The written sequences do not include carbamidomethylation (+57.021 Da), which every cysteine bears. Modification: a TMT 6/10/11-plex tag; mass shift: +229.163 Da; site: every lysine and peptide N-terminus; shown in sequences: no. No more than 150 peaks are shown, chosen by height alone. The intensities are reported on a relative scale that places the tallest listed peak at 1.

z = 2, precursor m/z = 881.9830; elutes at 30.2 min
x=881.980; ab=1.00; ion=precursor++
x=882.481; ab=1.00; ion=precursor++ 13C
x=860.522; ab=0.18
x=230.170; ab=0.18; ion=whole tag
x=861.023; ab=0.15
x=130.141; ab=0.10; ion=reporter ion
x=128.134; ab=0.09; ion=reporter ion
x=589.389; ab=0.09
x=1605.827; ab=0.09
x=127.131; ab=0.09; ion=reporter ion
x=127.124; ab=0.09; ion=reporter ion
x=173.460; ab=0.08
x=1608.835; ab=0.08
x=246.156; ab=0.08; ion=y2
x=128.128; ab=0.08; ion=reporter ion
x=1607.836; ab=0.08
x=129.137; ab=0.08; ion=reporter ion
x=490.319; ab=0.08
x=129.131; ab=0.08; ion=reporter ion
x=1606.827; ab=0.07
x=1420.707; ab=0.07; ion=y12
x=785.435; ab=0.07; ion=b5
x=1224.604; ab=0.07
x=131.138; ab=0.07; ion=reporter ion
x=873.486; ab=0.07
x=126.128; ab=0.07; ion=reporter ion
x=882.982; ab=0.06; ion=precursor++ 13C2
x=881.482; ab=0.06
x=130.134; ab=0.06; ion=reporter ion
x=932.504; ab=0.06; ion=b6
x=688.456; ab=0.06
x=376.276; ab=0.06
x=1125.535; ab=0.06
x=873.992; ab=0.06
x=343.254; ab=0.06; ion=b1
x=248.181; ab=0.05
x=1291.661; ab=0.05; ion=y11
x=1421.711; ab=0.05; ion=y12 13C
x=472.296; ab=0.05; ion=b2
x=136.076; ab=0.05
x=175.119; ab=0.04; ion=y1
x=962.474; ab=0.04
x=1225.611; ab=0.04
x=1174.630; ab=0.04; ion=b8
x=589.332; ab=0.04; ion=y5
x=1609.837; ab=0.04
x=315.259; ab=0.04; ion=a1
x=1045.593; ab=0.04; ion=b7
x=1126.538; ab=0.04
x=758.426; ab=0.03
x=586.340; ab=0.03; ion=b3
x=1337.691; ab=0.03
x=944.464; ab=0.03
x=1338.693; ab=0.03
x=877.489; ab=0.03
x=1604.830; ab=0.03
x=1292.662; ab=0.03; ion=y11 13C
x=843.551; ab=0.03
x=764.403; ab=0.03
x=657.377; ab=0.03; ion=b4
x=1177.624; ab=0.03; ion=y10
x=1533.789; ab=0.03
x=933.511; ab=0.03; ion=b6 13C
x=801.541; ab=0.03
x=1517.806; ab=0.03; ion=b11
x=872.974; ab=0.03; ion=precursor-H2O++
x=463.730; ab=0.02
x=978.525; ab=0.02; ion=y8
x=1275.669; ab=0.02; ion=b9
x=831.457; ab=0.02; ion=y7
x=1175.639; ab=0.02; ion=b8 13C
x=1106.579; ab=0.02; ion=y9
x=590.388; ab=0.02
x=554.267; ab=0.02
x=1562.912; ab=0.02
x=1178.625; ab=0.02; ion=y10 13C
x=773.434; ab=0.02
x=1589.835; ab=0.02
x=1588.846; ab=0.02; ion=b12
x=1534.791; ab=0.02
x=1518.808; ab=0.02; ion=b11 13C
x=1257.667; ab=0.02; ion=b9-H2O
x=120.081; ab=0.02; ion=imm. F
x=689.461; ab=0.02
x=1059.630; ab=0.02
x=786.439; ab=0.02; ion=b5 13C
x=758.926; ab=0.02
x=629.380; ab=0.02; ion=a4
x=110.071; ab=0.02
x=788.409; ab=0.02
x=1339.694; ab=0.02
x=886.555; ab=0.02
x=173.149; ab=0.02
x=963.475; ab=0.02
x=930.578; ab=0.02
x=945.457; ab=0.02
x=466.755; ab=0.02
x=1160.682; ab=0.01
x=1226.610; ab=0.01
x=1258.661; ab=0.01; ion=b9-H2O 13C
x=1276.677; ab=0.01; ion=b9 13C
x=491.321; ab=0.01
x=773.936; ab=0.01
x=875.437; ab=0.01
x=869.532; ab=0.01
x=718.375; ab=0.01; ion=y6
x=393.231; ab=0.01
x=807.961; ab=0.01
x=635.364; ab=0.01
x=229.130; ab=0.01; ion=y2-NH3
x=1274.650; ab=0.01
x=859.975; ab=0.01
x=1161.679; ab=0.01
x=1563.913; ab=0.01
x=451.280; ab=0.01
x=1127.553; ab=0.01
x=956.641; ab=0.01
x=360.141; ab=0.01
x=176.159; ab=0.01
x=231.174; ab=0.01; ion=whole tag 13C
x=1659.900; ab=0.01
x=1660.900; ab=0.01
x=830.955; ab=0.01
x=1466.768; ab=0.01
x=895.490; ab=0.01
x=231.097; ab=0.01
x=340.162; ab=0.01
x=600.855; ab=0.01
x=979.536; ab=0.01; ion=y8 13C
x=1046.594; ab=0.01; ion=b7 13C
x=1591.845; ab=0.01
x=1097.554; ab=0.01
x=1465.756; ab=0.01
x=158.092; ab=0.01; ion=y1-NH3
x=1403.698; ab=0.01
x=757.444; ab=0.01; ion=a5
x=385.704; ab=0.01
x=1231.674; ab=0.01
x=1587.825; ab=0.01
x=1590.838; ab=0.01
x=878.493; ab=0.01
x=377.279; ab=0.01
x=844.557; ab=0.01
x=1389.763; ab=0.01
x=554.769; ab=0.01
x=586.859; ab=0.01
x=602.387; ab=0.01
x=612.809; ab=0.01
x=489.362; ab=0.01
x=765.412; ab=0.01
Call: IENAQFLETIEAR (prob. 99%)
Error: +2.9 ppm; Explained intensity: 61%; Cleavages seen: 11 of 12; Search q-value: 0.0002; Organism: Homo sapiens; Neutral mass: 1761.951 Da; Order taken from the database: I10-E11

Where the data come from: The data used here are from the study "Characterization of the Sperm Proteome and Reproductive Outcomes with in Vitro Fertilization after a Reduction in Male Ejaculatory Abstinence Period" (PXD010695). Sample origin: Homo sapiens. Sample details: material: sperm from semen; clinical group: normal. Digestion of the proteins employed trypsin. Instrument: Orbitrap Fusion, HCD.